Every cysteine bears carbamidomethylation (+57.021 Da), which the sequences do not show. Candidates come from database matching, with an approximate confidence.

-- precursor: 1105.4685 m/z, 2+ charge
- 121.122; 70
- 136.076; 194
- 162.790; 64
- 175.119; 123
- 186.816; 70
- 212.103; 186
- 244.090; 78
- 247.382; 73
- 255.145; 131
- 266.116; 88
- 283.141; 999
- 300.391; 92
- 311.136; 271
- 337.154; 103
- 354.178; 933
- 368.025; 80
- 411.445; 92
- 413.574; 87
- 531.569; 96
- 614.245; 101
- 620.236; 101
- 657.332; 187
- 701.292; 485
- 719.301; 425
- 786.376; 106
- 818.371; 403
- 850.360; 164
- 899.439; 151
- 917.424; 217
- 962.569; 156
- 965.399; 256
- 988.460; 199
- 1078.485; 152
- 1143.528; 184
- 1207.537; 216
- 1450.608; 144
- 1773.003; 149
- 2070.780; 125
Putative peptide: (+26.02)-QGAAYNENEELDEGM(+15.99)ENVR (0.90)
Mods: an acetaldehyde adduct on the N-terminus and oxidation on M15; Mass error: -0.2 ppm; Cleavages seen: 8 of 18; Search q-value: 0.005; Observed mass: 2208.922 Da; Stretches of unproven order: Q1-G2, Y5-E7, N8-E9, D12-V18
Marked peaks: 136.076 -> imm. Y, 175.119 -> y1+, 212.103 -> b2+, 255.145 -> a3+, 266.116 -> b3-NH3+, 283.141 -> b3+, 337.154 -> b4-NH3+, 354.178 -> b4+, 657.332 -> y6-CH4SO+, 786.376 -> y7-CH4SO+, 965.399 -> y8+, 1078.485 -> y9+, 1143.528 -> y10-CH4SO+, 1207.537 -> y10+, 1450.608 -> y12+

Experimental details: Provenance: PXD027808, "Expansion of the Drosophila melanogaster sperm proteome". Sample species: Drosophila melanogaster. Sample conditions: strain: w1118; material: sperm from seminal vesicles; time: 7 days old; medium: cornmeal medium. Enzymatic digestion was performed using trypsin. Run on Q Exactive.